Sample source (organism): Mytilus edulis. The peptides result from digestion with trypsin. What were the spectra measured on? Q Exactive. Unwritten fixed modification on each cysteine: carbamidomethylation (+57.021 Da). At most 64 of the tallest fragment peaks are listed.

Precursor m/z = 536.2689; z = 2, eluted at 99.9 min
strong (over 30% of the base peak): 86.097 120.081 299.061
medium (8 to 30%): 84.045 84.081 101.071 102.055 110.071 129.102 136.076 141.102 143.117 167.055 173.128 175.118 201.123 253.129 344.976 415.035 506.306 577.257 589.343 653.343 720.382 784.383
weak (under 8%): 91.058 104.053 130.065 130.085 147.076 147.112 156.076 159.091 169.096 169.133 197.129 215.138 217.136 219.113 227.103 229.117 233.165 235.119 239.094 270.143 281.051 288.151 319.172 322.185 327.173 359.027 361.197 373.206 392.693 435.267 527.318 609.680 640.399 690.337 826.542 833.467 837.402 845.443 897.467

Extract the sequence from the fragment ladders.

In neutral form, the 2+ precursor at m/z 536.2689 has a mass of 1070.523 Da.

The y-ion series, read from the C-terminus, with a start of 19.018 (water plus a proton):
y1 175.118: +156.100 = R
y2 322.185: +147.067 = F
y3 435.267: +113.082 = L/I
y4 506.306: +71.039 = A
y5 653.343: +147.037 = M(+15.99)
y6 784.383: +131.040 = M
y7 897.467: +113.084 = L/I
How far from the last y ion to MH+? 174.06 = maybe S + S

Sequence with mass gaps: <gap 174.06>LMM(ox)ALFR. I and L are not distinguished.

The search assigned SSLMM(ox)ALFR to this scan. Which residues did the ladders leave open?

The gap of 174.06 is SS, calculated 174.064.
Its calculated mass is 1070.525 Da, and the precursor gives 1070.523.

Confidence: 0.99
Marked peaks:
  86.097 immonium L/I
  120.081 immonium F
  720.382 y6-CH4SO
  589.343 y5-CH4SO
  175.118 y1
  653.343 y5
  784.383 y6
  506.306 y4
  270.143 b3-H2O
  147.076 a2
  322.185 y2
  833.467 y7-CH4SO
  435.267 y3
  104.053 immonium M
  897.467 y7
  288.151 b3
  392.693 y6^2
  327.173 y5^2